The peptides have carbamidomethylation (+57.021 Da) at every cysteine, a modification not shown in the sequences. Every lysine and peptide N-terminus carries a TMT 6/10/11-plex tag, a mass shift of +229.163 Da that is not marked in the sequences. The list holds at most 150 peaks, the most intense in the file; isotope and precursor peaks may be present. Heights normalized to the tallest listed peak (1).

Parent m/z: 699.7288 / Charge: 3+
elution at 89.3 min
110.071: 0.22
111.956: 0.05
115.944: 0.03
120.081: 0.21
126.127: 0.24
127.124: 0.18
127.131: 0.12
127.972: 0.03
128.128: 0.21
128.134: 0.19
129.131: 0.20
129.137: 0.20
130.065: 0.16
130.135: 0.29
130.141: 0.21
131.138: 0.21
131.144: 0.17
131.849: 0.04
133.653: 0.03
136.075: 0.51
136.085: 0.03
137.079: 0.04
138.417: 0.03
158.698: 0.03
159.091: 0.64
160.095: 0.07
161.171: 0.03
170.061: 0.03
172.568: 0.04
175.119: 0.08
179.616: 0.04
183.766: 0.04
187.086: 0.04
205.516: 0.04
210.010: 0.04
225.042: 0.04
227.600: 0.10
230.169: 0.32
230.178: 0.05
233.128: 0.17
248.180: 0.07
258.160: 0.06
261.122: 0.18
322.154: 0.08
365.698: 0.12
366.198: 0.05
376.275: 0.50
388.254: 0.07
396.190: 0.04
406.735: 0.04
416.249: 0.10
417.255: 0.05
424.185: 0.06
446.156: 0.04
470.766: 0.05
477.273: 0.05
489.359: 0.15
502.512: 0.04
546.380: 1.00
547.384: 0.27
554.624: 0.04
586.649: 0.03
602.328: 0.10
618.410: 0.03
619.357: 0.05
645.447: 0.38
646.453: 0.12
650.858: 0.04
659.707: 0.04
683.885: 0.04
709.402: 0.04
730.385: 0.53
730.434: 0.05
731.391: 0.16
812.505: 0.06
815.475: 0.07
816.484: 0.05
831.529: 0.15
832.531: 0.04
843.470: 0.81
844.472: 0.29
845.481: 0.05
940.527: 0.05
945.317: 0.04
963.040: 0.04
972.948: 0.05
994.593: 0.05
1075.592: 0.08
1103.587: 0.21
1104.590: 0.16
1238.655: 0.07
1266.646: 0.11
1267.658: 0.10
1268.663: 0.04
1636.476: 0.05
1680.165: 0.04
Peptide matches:
- WWQLPYYWVGIK, almost certain, 99%
Formula: C102[13C]8H151N19[15N]2O20; Precursor error: -0.4 ppm; Backbone bonds with an ion: 11 of 11; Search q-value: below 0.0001; Precursor neutral mass: 2096.165 Da; Residues whose order the peaks leave open: none
Labelled peaks: {"126.127": "reporter ion", "127.124": "reporter ion", "127.131": "reporter ion", "128.128": "reporter ion", "128.134": "reporter ion", "129.131": "reporter ion", "129.137": "reporter ion", "130.135": "reporter ion", "130.141": "reporter ion", "131.138": "reporter ion", "131.144": "reporter ion", "136.075": "imm(Y)", "137.079": "imm(Y) iso1", "159.091": "imm(W)", "160.095": "imm(W) iso1", "230.169": "tag ion", "233.128": "internal-PY-CO", "261.122": "internal-PY", "376.275": "y1", "388.254": "a1", "416.249": "b1", "417.255": "b1 iso1", "424.185": "internal-PYY", "489.359": "y2", "546.380": "y3", "547.384": "y3 iso1", "602.328": "b2", "645.447": "y4", "646.453": "y4 iso1", "730.385": "b3", "731.391": "b3 iso1", "815.475": "a4", "816.484": "a4 iso1", "831.529": "y5", "832.531": "y5 iso1", "843.470": "b4", "844.472": "b4 iso1", "845.481": "b4 iso2", "940.527": "b5", "994.593": "y6", "1075.592": "a6", "1103.587": "b6", "1104.590": "b6 iso1", "1238.655": "a7", "1266.646": "b7", "1267.658": "b7 iso1", "1268.663": "b7 iso2"}

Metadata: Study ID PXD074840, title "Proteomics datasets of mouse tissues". The sample was taken from Mus musculus. Experimental condition: strain: C57BL/6N; sex: male and female mixed in TMT set. Proteolysis was carried out with trypsin. The instrument was Orbitrap Exploris 240, and the fragmentation method was HCD.